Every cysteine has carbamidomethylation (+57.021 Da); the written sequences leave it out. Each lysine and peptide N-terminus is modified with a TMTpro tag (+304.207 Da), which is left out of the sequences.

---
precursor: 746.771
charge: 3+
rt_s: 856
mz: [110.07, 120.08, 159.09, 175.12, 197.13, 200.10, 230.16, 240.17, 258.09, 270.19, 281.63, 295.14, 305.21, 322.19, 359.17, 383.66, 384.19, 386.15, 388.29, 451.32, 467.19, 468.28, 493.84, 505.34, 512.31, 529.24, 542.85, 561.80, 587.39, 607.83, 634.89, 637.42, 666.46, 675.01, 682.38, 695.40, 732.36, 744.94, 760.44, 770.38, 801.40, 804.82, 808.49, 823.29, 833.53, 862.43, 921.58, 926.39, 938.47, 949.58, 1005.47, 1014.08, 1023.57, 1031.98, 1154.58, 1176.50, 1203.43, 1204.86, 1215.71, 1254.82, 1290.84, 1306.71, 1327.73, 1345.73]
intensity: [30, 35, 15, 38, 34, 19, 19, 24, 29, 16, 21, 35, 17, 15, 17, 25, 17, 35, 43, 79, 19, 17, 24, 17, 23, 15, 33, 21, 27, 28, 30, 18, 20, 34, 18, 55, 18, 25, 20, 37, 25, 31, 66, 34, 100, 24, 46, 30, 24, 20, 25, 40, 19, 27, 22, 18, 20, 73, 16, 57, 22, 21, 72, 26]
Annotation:
159.09: W immonium
305.21: whole tag
386.15: internal PCQ
451.32: y1
468.28: b1
695.40: b3
808.49: b4
833.53: y4
921.58: b5
1306.71: b8
Possible identities:
* YLNILPCQVPVWK (99%)
Mods: only the fixed ones
Elemental formula: C94[13C]14H170N20[15N]4O24S
Calculated monoisotopic mass: 2237.2892 Da
Cleavages seen: 7 of 12
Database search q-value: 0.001
From protein: GATOR2 complex protein WDR59 (WDR59, Q6PJI9)
Species: Homo sapiens
Neutral mass: 2237.291 Da
Order not fixed by the main ion series: L2-N3, P6-Q8, P10-W12

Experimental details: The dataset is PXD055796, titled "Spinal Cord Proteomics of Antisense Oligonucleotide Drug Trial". The sample was taken from Homo sapiens. The sample: run type: fraction series; material: spinal cord tissue; extract: high-pH reversed-phase peptide fraction; fraction: 49. Protein digestion was performed with trypsin. The instrument in this experiment was Orbitrap Astral; ions were fragmented by HCD.